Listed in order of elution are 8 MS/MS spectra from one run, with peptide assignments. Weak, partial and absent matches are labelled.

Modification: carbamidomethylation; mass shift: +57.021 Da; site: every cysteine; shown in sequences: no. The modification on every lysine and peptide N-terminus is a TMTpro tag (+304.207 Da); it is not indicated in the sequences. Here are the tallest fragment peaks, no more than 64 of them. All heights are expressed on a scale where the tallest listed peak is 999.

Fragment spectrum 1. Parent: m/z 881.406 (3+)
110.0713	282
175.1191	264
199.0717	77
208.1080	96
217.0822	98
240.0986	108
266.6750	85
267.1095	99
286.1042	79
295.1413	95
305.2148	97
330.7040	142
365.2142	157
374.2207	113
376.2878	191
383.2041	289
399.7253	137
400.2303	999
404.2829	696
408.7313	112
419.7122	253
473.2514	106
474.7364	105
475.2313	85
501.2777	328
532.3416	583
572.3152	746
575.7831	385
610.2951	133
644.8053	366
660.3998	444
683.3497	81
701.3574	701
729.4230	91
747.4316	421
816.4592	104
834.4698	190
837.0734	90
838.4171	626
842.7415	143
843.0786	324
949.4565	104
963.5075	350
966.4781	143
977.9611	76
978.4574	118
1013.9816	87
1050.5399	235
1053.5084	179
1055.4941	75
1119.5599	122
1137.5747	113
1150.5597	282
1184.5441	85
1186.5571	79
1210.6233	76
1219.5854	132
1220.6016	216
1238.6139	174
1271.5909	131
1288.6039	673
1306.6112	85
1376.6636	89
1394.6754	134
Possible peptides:
  VQQSSESSTSS(+79.97)PSQHEATPGAR (confident)
Mods: phosphorylation on S11
Monoisotopic mass: 2641.1942 Da
Measured neutral mass: 2641.196 Da
Identified fragments:
110.0713	282	immonium H
175.1191	264	y(1)
199.0717	77	int(SE-H2O)
208.1080	96	unassigned
217.0822	98	int(SE)
240.0986	108	unassigned
266.6750	85	unassigned
267.1095	99	int(HE)
286.1042	79	unassigned
295.1413	95	unassigned
305.2148	97	whole tag
330.7040	142	unassigned
365.2142	157	unassigned
374.2207	113	unassigned
376.2878	191	a(1)
383.2041	289	y(4)-NH3
399.7253	137	unassigned
400.2303	999	y(4)
404.2829	696	b(1)
408.7313	112	unassigned
419.7122	253	y(8)(2+)
473.2514	106	unassigned
474.7364	105	y(9)-H2O(2+)
475.2313	85	y(9)-NH3(2+)
501.2777	328	y(5)
532.3416	583	b(2)
572.3152	746	y(6)
575.7831	385	y(11)(2+)
610.2951	133	y(12)-H3PO4(2+)
644.8053	366	unassigned
660.3998	444	b(3)
683.3497	81	y(7)-H2O
701.3574	701	y(7)
729.4230	91	b(4)-H2O
747.4316	421	b(4)
816.4592	104	b(5)-H2O
834.4698	190	b(5)
837.0734	90	unassigned
838.4171	626	y(8)
842.7415	143	unassigned
843.0786	324	unassigned
949.4565	104	y(9)-NH3
963.5075	350	b(6)
966.4781	143	y(9)
977.9611	76	unassigned
978.4574	118	unassigned
1013.9816	87	unassigned
1050.5399	235	b(7)
1053.5084	179	y(10)
1055.4941	75	unassigned
1119.5599	122	b(8)-H2O
1137.5747	113	b(8)
1150.5597	282	y(11)
1184.5441	85	unassigned
1186.5571	79	unassigned
1210.6233	76	a(9)
1219.5854	132	y(12)-H3PO4
1220.6016	216	b(9)-H2O
1238.6139	174	b(9)
1271.5909	131	unassigned
1288.6039	673	unassigned
1306.6112	85	y(13)-H3PO4
1376.6636	89	unassigned
1394.6754	134	b(11)-H3PO4

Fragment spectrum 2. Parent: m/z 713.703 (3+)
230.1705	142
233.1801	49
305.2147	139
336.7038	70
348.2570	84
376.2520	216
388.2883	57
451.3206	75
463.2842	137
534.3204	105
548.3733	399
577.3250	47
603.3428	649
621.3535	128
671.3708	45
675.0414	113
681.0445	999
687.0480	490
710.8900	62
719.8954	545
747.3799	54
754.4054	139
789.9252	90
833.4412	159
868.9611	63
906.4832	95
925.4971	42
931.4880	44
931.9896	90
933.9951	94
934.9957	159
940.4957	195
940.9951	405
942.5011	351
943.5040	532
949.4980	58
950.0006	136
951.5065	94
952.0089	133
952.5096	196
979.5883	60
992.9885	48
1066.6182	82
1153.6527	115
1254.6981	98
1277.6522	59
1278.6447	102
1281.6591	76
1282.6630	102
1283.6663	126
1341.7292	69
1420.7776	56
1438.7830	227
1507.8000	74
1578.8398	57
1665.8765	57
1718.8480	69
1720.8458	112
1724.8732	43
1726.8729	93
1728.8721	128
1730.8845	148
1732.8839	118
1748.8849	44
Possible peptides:
  ASAS(+79.97)PSTSSTSSRPK (confident)
Mods: phosphorylation on S4
Monoisotopic mass: 2138.0866 Da
Species: Homo sapiens
Measured neutral mass: 2138.087 Da
Identified fragments:
230.1705	142	unassigned
233.1801	49	unassigned
305.2147	139	whole tag
336.7038	70	unassigned
348.2570	84	a(1)
376.2520	216	b(1)
388.2883	57	unassigned
451.3206	75	y(1)
463.2842	137	b(2)
534.3204	105	b(3)
548.3733	399	y(2)
577.3250	47	y(8)(2+)
603.3428	649	b(4)-H3PO4
621.3535	128	unassigned
671.3708	45	y(10)(2+)
675.0414	113	unassigned
681.0445	999	p-H3PO4(3+)
687.0480	490	unassigned
710.8900	62	y(11)-H2O(2+)
719.8954	545	y(11)(2+)
747.3799	54	b(13)-H3PO4(2+)
754.4054	139	y(12)-H3PO4(2+)
789.9252	90	y(13)-H3PO4(2+)
833.4412	159	y(14)-H3PO4(2+)
868.9611	63	unassigned
906.4832	95	unassigned
925.4971	42	unassigned
931.4880	44	unassigned
931.9896	90	unassigned
933.9951	94	unassigned
934.9957	159	unassigned
940.4957	195	unassigned
940.9951	405	unassigned
942.5011	351	unassigned
943.5040	532	unassigned
949.4980	58	unassigned
950.0006	136	unassigned
951.5065	94	unassigned
952.0089	133	unassigned
952.5096	196	unassigned
979.5883	60	y(6)
992.9885	48	unassigned
1066.6182	82	y(7)
1153.6527	115	y(8)
1254.6981	98	y(9)
1277.6522	59	unassigned
1278.6447	102	unassigned
1281.6591	76	unassigned
1282.6630	102	unassigned
1283.6663	126	unassigned
1341.7292	69	y(10)
1420.7776	56	y(11)-H2O
1438.7830	227	y(11)
1507.8000	74	y(12)-H3PO4
1578.8398	57	y(13)-H3PO4
1665.8765	57	y(14)-H3PO4
1718.8480	69	unassigned
1720.8458	112	unassigned
1724.8732	43	unassigned
1726.8729	93	unassigned
1728.8721	128	unassigned
1730.8845	148	unassigned
1732.8839	118	unassigned
1748.8849	44	unassigned

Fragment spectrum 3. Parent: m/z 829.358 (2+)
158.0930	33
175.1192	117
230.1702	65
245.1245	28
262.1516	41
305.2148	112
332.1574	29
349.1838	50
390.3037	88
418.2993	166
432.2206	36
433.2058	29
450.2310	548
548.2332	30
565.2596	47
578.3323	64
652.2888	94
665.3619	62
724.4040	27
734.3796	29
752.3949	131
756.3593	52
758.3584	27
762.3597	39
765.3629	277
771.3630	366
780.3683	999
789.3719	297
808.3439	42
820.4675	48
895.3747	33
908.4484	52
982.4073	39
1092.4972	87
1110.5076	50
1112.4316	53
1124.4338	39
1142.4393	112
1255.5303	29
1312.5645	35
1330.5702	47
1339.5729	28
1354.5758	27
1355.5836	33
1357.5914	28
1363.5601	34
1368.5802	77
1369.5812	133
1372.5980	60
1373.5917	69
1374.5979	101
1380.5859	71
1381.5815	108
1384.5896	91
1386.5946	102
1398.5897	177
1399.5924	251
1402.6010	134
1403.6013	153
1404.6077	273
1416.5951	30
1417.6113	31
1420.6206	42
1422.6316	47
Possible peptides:
  LCSSSS(+79.97)SDTSSR (likely)
  LCSSS(+79.97)SSDTSSR (unlikely)
The peaks do not settle the modification site.
Species: Homo sapiens
Measured neutral mass: 1656.701 Da
Identified fragments for the leading candidate:
158.0930	33	y(1)-NH3
175.1192	117	y(1)
230.1702	65	unassigned
245.1245	28	y(2)-NH3
262.1516	41	y(2)
305.2148	112	whole tag
332.1574	29	y(3)-NH3
349.1838	50	y(3)
390.3037	88	a(1)
418.2993	166	b(1)
432.2206	36	y(4)-H2O
433.2058	29	y(4)-NH3
450.2310	548	y(4)
548.2332	30	y(5)-NH3
565.2596	47	y(5)
578.3323	64	b(2)
652.2888	94	y(6)
665.3619	62	b(3)
724.4040	27	a(4)
734.3796	29	b(4)-H2O
752.3949	131	b(4)
756.3593	52	unassigned
758.3584	27	unassigned
762.3597	39	unassigned
765.3629	277	unassigned
771.3630	366	unassigned
780.3683	999	p-H3PO4(2+)
789.3719	297	unassigned
808.3439	42	y(8)-H3PO4
820.4675	48	unassigned
895.3747	33	y(9)-H3PO4
908.4484	52	b(6)-H3PO4
982.4073	39	y(10)-H3PO4
1092.4972	87	unassigned
1110.5076	50	b(8)-H3PO4
1112.4316	53	unassigned
1124.4338	39	unassigned
1142.4393	112	y(11)-H3PO4
1255.5303	29	unassigned
1312.5645	35	unassigned
1330.5702	47	unassigned
1339.5729	28	unassigned
1354.5758	27	unassigned
1355.5836	33	unassigned
1357.5914	28	unassigned
1363.5601	34	unassigned
1368.5802	77	unassigned
1369.5812	133	unassigned
1372.5980	60	unassigned
1373.5917	69	unassigned
1374.5979	101	unassigned
1380.5859	71	unassigned
1381.5815	108	unassigned
1384.5896	91	unassigned
1386.5946	102	unassigned
1398.5897	177	unassigned
1399.5924	251	unassigned
1402.6010	134	unassigned
1403.6013	153	unassigned
1404.6077	273	unassigned
1416.5951	30	unassigned
1417.6113	31	unassigned
1420.6206	42	unassigned
1422.6316	47	unassigned

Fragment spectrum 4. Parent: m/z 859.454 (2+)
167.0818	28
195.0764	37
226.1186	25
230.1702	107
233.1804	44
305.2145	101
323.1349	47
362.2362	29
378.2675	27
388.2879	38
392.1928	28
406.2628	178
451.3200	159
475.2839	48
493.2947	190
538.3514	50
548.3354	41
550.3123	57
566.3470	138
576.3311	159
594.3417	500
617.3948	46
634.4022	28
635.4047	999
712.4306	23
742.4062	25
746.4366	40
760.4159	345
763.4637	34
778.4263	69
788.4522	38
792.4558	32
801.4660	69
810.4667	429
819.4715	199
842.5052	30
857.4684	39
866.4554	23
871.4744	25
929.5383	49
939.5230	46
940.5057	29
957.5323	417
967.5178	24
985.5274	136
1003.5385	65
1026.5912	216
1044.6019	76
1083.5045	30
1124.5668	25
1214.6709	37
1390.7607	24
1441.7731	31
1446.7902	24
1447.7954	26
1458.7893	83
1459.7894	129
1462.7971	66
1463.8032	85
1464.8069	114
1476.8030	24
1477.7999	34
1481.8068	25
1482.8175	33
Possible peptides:
  TSTPS(+79.97)PQPSK (confident)
Mods: phosphorylation on S5
Monoisotopic mass: 1716.8945 Da
Species: Homo sapiens
Measured neutral mass: 1716.893 Da
Identified fragments:
167.0818	28	unassigned
195.0764	37	unassigned
226.1186	25	int(PQ)
230.1702	107	unassigned
233.1804	44	unassigned
305.2145	101	whole tag
323.1349	47	unassigned
362.2362	29	unassigned
378.2675	27	a(1)
388.2879	38	unassigned
392.1928	28	unassigned
406.2628	178	b(1)
451.3200	159	y(1)
475.2839	48	b(2)-H2O
493.2947	190	b(2)
538.3514	50	y(2)
548.3354	41	unassigned
550.3123	57	unassigned
566.3470	138	a(3)
576.3311	159	b(3)-H2O
594.3417	500	b(3)
617.3948	46	y(3)-H2O
634.4022	28	unassigned
635.4047	999	y(3)
712.4306	23	unassigned
742.4062	25	unassigned
746.4366	40	y(4)-NH3
760.4159	345	b(5)-H3PO4
763.4637	34	y(4)
778.4263	69	unassigned
788.4522	38	unassigned
792.4558	32	unassigned
801.4660	69	unassigned
810.4667	429	p-H3PO4(2+)
819.4715	199	unassigned
842.5052	30	y(5)-H2O
857.4684	39	b(6)-H3PO4
866.4554	23	unassigned
871.4744	25	unassigned
929.5383	49	y(6)-H3PO4
939.5230	46	unassigned
940.5057	29	unassigned
957.5323	417	unassigned
967.5178	24	unassigned
985.5274	136	b(7)-H3PO4
1003.5385	65	unassigned
1026.5912	216	y(7)-H3PO4
1044.6019	76	unassigned
1083.5045	30	b(7)
1124.5668	25	y(7)
1214.6709	37	y(9)-H3PO4
1390.7607	24	unassigned
1441.7731	31	unassigned
1446.7902	24	unassigned
1447.7954	26	unassigned
1458.7893	83	unassigned
1459.7894	129	unassigned
1462.7971	66	unassigned
1463.8032	85	unassigned
1464.8069	114	unassigned
1476.8030	24	unassigned
1477.7999	34	unassigned
1481.8068	25	unassigned
1482.8175	33	unassigned

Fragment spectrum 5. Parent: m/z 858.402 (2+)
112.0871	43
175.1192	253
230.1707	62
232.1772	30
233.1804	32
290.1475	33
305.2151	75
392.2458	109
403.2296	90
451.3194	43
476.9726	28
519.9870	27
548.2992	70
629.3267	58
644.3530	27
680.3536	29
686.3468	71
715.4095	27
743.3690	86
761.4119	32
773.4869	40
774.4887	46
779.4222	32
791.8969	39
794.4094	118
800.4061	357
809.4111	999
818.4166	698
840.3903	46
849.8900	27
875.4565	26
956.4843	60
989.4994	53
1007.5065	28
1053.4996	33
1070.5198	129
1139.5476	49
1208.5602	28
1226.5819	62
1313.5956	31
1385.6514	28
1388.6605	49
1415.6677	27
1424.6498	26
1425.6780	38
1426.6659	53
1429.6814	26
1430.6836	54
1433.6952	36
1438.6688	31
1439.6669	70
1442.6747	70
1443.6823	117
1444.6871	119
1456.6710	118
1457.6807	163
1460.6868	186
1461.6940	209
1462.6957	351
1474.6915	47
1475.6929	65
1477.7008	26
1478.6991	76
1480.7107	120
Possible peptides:
  SSS(+79.97)NVNGGPELDR (probable)
  SS(+79.97)SNVNGGPELDR (unlikely)
The peaks do not settle the modification site.
Mods: phosphorylation on S3
Monoisotopic mass: 1714.7848 Da
Species: Homo sapiens
Measured neutral mass: 1714.789 Da
Identified fragments for the leading candidate:
112.0871	43	immonium R-NH3
175.1192	253	y(1)
230.1707	62	unassigned
232.1772	30	unassigned
233.1804	32	unassigned
290.1475	33	y(2)
305.2151	75	whole tag
392.2458	109	b(1)
403.2296	90	y(3)
451.3194	43	unassigned
476.9726	28	unassigned
519.9870	27	unassigned
548.2992	70	b(3)-H3PO4
629.3267	58	y(5)
644.3530	27	unassigned
680.3536	29	unassigned
686.3468	71	y(6)
715.4095	27	unassigned
743.3690	86	y(7)
761.4119	32	b(5)-H3PO4
773.4869	40	unassigned
774.4887	46	unassigned
779.4222	32	unassigned
791.8969	39	unassigned
794.4094	118	unassigned
800.4061	357	unassigned
809.4111	999	p-H3PO4(2+)
818.4166	698	unassigned
840.3903	46	y(8)-NH3
849.8900	27	p-NH3(2+)
875.4565	26	b(6)-H3PO4
956.4843	60	y(9)
989.4994	53	b(8)-H3PO4
1007.5065	28	unassigned
1053.4996	33	y(10)-NH3
1070.5198	129	y(10)
1139.5476	49	y(11)-H3PO4
1208.5602	28	unassigned
1226.5819	62	y(12)-H3PO4
1313.5956	31	b(10)
1385.6514	28	unassigned
1388.6605	49	unassigned
1415.6677	27	unassigned
1424.6498	26	unassigned
1425.6780	38	unassigned
1426.6659	53	b(11)
1429.6814	26	unassigned
1430.6836	54	unassigned
1433.6952	36	unassigned
1438.6688	31	unassigned
1439.6669	70	unassigned
1442.6747	70	unassigned
1443.6823	117	b(12)-H3PO4
1444.6871	119	b(12)-H3PO4+i
1456.6710	118	unassigned
1457.6807	163	unassigned
1460.6868	186	unassigned
1461.6940	209	unassigned
1462.6957	351	unassigned
1474.6915	47	unassigned
1475.6929	65	unassigned
1477.7008	26	unassigned
1478.6991	76	unassigned
1480.7107	120	unassigned

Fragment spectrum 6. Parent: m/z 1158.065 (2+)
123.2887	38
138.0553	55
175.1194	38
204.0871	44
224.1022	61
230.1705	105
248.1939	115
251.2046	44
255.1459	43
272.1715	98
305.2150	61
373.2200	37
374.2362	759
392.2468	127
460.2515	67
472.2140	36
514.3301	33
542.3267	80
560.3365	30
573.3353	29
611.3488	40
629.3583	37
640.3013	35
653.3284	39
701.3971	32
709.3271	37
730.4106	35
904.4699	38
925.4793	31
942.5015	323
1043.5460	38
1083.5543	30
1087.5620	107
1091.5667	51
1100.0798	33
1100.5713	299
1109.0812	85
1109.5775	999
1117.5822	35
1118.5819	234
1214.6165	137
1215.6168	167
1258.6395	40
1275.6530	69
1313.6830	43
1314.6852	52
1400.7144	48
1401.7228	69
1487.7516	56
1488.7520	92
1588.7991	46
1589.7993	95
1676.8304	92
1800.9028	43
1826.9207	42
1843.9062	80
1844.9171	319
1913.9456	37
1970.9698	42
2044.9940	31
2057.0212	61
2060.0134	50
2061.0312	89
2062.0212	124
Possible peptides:
  S(+79.97)PASTSSVNGTPGSQLSTPR (confident)
Mods: phosphorylation on S1
Monoisotopic mass: 2314.1127 Da
Species: Homo sapiens
Measured neutral mass: 2314.115 Da
Identified fragments:
123.2887	38	unassigned
138.0553	55	unassigned
175.1194	38	y(1)
204.0871	44	unassigned
224.1022	61	unassigned
230.1705	105	unassigned
248.1939	115	unassigned
251.2046	44	unassigned
255.1459	43	y(2)-NH3
272.1715	98	y(2)
305.2150	61	whole tag
373.2200	37	y(3)
374.2362	759	unassigned
392.2468	127	unassigned
460.2515	67	y(4)
472.2140	36	b(1)
514.3301	33	unassigned
542.3267	80	b(3)-H3PO4
560.3365	30	unassigned
573.3353	29	y(5)
611.3488	40	unassigned
629.3583	37	b(4)-H3PO4
640.3013	35	b(3)
653.3284	39	unassigned
701.3971	32	y(6)
709.3271	37	b(4)-H2O
730.4106	35	b(5)-H3PO4
904.4699	38	b(7)-H3PO4
925.4793	31	y(9)-NH3
942.5015	323	y(9)
1043.5460	38	y(10)
1083.5543	30	y(11)-NH3
1087.5620	107	unassigned
1091.5667	51	unassigned
1100.0798	33	unassigned
1100.5713	299	y(11)
1109.0812	85	p-H3PO4(2+)
1109.5775	999	unassigned
1117.5822	35	b(9)-H3PO4
1118.5819	234	unassigned
1214.6165	137	y(12)
1215.6168	167	y(12)+i
1258.6395	40	unassigned
1275.6530	69	b(11)-H3PO4
1313.6830	43	y(13)
1314.6852	52	y(13)+i
1400.7144	48	y(14)
1401.7228	69	y(14)+i
1487.7516	56	y(15)
1488.7520	92	y(15)+i
1588.7991	46	y(16)
1589.7993	95	unassigned
1676.8304	92	unassigned
1800.9028	43	unassigned
1826.9207	42	unassigned
1843.9062	80	y(19)
1844.9171	319	b(17)-H3PO4
1913.9456	37	unassigned
1970.9698	42	unassigned
2044.9940	31	unassigned
2057.0212	61	unassigned
2060.0134	50	unassigned
2061.0312	89	unassigned
2062.0212	124	unassigned

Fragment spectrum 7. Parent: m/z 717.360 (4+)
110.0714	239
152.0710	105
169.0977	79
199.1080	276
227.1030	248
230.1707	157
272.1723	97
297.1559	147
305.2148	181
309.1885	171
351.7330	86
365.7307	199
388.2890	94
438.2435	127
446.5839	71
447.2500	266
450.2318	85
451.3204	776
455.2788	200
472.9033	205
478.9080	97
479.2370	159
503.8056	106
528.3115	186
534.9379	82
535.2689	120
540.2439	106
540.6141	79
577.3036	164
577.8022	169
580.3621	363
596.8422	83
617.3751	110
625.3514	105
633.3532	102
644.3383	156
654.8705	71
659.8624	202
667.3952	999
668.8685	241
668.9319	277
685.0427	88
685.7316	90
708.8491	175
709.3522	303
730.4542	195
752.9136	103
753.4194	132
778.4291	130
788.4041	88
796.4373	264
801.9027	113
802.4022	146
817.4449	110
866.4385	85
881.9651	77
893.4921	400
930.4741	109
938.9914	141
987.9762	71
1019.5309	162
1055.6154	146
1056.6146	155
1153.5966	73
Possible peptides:
  RSS(+79.97)LPLDHGSPAQENPESEK (likely)
  RS(+79.97)SLPLDHGSPAQENPESEK (unlikely)
The peaks do not settle the modification site.
Species: Homo sapiens
Measured neutral mass: 2865.411 Da
Identified fragments for the leading candidate:
110.0714	239	immonium H
152.0710	105	unassigned
169.0977	79	int(PA)
199.1080	276	int(PE-CO)
227.1030	248	int(PE)
230.1707	157	unassigned
272.1723	97	unassigned
297.1559	147	int(PAQ)
305.2148	181	whole tag
309.1885	171	b(3)-H3PO4(2+)
351.7330	86	unassigned
365.7307	199	b(4)-H3PO4(2+)
388.2890	94	unassigned
438.2435	127	y(5)-H2O(2+)
446.5839	71	unassigned
447.2500	266	y(5)(2+)
450.2318	85	unassigned
451.3204	776	y(1)
455.2788	200	unassigned
472.9033	205	unassigned
478.9080	97	b(10)(3+)
479.2370	159	unassigned
503.8056	106	unassigned
528.3115	186	b(7)-H3PO4(2+)
534.9379	82	b(12)(3+)
535.2689	120	b(12)(3+)+i
540.2439	106	int(PAQEN)
540.6141	79	unassigned
577.3036	164	b(7)(2+)
577.8022	169	b(7)(2+)+i
580.3621	363	y(2)
596.8422	83	b(8)-H3PO4(2+)
617.3751	110	b(3)-H3PO4
625.3514	105	b(9)-H3PO4(2+)
633.3532	102	unassigned
644.3383	156	unassigned
654.8705	71	unassigned
659.8624	202	unassigned
667.3952	999	y(3)
668.8685	241	b(10)-H3PO4(2+)
668.9319	277	unassigned
685.0427	88	unassigned
685.7316	90	unassigned
708.8491	175	b(10)-H2O(2+)
709.3522	303	unassigned
730.4542	195	b(4)-H3PO4
752.9136	103	b(12)-H3PO4(2+)
753.4194	132	b(12)-H3PO4(2+)+i
778.4291	130	y(4)-H2O
788.4041	88	unassigned
796.4373	264	y(4)
801.9027	113	b(12)(2+)
802.4022	146	b(12)(2+)+i
817.4449	110	unassigned
866.4385	85	unassigned
881.9651	77	unassigned
893.4921	400	y(5)
930.4741	109	unassigned
938.9914	141	unassigned
987.9762	71	unassigned
1019.5309	162	unassigned
1055.6154	146	b(7)-H3PO4
1056.6146	155	b(7)-H3PO4+i
1153.5966	73	b(7)

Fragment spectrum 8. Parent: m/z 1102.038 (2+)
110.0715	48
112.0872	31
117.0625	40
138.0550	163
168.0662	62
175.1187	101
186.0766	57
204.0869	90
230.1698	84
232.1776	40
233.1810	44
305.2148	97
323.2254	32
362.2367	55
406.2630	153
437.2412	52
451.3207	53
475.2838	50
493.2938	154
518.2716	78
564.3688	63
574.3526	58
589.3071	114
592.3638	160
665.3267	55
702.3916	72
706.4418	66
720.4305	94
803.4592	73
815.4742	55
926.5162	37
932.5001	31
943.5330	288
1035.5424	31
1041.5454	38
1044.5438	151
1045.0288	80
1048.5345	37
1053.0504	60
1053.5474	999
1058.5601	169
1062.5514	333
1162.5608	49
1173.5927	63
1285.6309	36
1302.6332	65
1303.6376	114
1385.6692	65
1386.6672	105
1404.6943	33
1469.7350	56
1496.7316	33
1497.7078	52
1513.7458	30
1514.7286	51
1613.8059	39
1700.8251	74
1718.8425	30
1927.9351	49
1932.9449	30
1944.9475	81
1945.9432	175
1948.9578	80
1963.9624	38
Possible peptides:
  TSVQT(+79.97)EDDQLIAGQSAR (confident)
Mods: phosphorylation on T5
Monoisotopic mass: 2202.0490 Da
Measured neutral mass: 2202.061 Da
Identified fragments:
110.0715	48	unassigned
112.0872	31	immonium R-NH3
117.0625	40	unassigned
138.0550	163	unassigned
168.0662	62	unassigned
175.1187	101	y(1)
186.0766	57	unassigned
204.0869	90	unassigned
230.1698	84	unassigned
232.1776	40	unassigned
233.1810	44	unassigned
305.2148	97	whole tag
323.2254	32	unassigned
362.2367	55	unassigned
406.2630	153	b(1)
437.2412	52	unassigned
451.3207	53	unassigned
475.2838	50	b(2)-H2O
493.2938	154	b(2)
518.2716	78	y(5)
564.3688	63	a(3)
574.3526	58	b(3)-H2O
589.3071	114	y(6)
592.3638	160	b(3)
665.3267	55	unassigned
702.3916	72	y(7)
706.4418	66	unassigned
720.4305	94	unassigned
803.4592	73	b(5)-H3PO4
815.4742	55	y(8)
926.5162	37	y(9)-NH3
932.5001	31	b(6)-H3PO4
943.5330	288	y(9)
1035.5424	31	unassigned
1041.5454	38	unassigned
1044.5438	151	unassigned
1045.0288	80	unassigned
1048.5345	37	unassigned
1053.0504	60	p-H3PO4(2+)
1053.5474	999	unassigned
1058.5601	169	y(10)
1062.5514	333	unassigned
1162.5608	49	b(8)-H3PO4
1173.5927	63	y(11)
1285.6309	36	unassigned
1302.6332	65	y(12)
1303.6376	114	unassigned
1385.6692	65	y(13)-H3PO4
1386.6672	105	y(13)-H3PO4+i
1404.6943	33	unassigned
1469.7350	56	unassigned
1496.7316	33	unassigned
1497.7078	52	unassigned
1513.7458	30	unassigned
1514.7286	51	unassigned
1613.8059	39	unassigned
1700.8251	74	unassigned
1718.8425	30	unassigned
1927.9351	49	unassigned
1932.9449	30	unassigned
1944.9475	81	unassigned
1945.9432	175	unassigned
1948.9578	80	unassigned
1963.9624	38	unassigned

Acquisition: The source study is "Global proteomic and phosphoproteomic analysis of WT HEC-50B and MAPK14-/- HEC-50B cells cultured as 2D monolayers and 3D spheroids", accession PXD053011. The sample was taken from Homo sapiens. CSK lysis, reduction/alkylation, LysC/trypsin digestion, TMTpro 16plex labelling, pooling, high pH reversed-phase fractionation, Fe-NTA phosphopeptide enrichment; nanoLC on Aurora C18, 100 min gradient, Orbitrap Exploris 480 turboTMTpro, HCD. Conditions of this sample: strain: HEC-50B; material: cells; time: 12 days culture; extract: phosphopeptides (Fe-NTA enrichment); mixed conditions: wild type and MAPK14 knockout, 2D monolayer and 3D spheroid; fraction: 3. The protease used was trypsin. MS2 spectra: HCD, acquired on Orbitrap Exploris 480.